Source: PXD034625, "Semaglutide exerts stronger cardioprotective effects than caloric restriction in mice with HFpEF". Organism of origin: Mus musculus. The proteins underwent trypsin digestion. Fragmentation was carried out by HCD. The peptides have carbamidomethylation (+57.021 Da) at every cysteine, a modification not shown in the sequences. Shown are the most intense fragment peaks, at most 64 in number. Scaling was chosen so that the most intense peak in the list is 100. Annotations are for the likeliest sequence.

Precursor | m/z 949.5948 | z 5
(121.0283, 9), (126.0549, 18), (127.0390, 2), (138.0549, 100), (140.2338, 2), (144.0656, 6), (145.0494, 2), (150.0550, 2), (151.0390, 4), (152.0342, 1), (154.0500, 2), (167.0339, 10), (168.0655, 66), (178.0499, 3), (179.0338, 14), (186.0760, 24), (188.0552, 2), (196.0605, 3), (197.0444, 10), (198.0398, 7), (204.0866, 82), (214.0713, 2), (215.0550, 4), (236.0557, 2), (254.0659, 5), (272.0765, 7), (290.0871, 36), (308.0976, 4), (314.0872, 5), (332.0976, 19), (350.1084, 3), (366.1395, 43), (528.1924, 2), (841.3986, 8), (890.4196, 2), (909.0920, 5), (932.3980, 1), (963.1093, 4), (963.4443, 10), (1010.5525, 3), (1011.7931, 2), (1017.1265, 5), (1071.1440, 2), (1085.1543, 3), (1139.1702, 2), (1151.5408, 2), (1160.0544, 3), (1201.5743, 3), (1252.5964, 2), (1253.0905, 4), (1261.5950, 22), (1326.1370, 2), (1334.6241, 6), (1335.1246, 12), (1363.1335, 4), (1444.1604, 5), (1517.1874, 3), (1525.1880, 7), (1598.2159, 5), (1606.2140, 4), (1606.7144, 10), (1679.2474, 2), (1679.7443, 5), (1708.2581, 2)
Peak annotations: none made
Suggested sequence: no confident match